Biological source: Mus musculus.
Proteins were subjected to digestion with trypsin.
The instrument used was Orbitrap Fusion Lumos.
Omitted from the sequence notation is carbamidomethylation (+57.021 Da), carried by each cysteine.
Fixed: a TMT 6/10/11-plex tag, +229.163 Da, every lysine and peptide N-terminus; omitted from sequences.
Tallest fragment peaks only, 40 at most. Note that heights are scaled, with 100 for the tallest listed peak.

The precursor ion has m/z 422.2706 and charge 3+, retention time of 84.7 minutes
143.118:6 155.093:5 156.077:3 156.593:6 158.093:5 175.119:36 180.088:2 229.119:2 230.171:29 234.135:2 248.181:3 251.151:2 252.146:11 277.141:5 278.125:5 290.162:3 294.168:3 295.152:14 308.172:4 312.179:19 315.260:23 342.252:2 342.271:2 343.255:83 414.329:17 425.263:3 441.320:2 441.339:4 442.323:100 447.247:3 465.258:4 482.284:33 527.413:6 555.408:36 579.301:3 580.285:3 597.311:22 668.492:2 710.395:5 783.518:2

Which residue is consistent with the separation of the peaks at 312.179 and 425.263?
Measured gap 113.084 versus residue mass 113.084: a match to leucine or isoleucine (L/I).

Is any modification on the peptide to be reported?
No, nothing to report.

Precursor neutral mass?
Subtract 1.00728 from the m/z and multiply the result by 3: 1263.790 Da.

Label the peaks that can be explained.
{"156.593": "y2++", "158.093": "y1-NH3", "175.119": "y1", "229.119": "int(LD)", "230.171": "tag ion", "251.151": "int(IH)", "294.168": "y2-H2O", "295.152": "y2-NH3", "308.172": "int(GIH)", "312.179": "y2", "315.260": "a1", "343.255": "b1", "414.329": "a2", "425.263": "y3", "442.323": "b2", "465.258": "y4-NH3", "482.284": "y4", "527.413": "a3", "555.408": "b3", "579.301": "y5-H2O", "580.285": "y5-NH3", "597.311": "y5", "668.492": "b4", "710.395": "y6", "783.518": "b5"}

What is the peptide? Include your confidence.
#1 LVLLDGIHR, probability 0.99

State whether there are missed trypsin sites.
It has none.

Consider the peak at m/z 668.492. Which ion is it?
Assignment for m/z 668.492: b4, i.e. the first 4 residues (LVLL), charge 1+.

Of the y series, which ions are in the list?
y1, y2, y3, y4, y5 and y6.